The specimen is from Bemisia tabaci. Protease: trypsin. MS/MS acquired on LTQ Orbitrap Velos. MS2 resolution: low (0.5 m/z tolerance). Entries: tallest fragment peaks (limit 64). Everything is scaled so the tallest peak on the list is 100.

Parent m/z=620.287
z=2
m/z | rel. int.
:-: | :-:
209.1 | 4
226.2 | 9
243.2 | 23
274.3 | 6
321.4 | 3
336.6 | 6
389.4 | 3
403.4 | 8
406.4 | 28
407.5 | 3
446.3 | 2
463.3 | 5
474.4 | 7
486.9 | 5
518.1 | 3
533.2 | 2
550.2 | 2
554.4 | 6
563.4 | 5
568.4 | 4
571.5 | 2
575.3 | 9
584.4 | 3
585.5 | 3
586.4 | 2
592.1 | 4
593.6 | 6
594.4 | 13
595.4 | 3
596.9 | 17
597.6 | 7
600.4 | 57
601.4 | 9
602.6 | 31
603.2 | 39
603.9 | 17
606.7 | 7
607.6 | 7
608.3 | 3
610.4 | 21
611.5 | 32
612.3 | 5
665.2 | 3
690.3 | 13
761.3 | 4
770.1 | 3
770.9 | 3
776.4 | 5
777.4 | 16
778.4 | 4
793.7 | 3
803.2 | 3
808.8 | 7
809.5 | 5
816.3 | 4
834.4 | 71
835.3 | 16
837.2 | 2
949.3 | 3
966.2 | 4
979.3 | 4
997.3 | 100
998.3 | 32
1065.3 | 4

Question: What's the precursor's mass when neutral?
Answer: 1238.559 Da, i.e. (m/z − 1.00728) × 2.

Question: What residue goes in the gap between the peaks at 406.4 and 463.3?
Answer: Subtraction gives 56.9, which matches the residue mass of glycine (G) (57.0).

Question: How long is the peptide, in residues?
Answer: It contains 11 residues.

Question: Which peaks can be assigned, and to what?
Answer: y9 = 997.3, y8 = 834.4, y9 M+1 = 998.3, p-H2O²⁺ = 611.5, b3 = 406.4, b2 = 243.2, y8 M+1 = 835.3, y7 = 777.4, y6 = 690.3, y5 = 575.3, b2-NH3 = 226.2, y3 = 403.4, y4 = 474.4, y2 = 274.3, b4 = 463.3, y8-H2O = 816.3, y7 M+1 = 778.4, b6 = 665.2, b3 M+1 = 407.5, b9-NH3 = 949.3, b4-NH3 = 446.3, b5 = 550.2, b5-NH3 = 533.2

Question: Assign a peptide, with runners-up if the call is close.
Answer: NQYGSDTAEVR, probability 0.99

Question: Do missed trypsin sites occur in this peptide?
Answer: Count: 0.

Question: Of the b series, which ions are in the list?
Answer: b2, b3, b4, b5 and b6.

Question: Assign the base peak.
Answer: The ion y9 gives the peak at m/z 997.3; it corresponds to the last 9 residues (YGSDTAEVR), charge 1+.

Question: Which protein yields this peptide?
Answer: non-specific serine/threonine protein kinase (BEMITA_LOCUS13833, A0A9P0AP93), residues 5055 to 5065.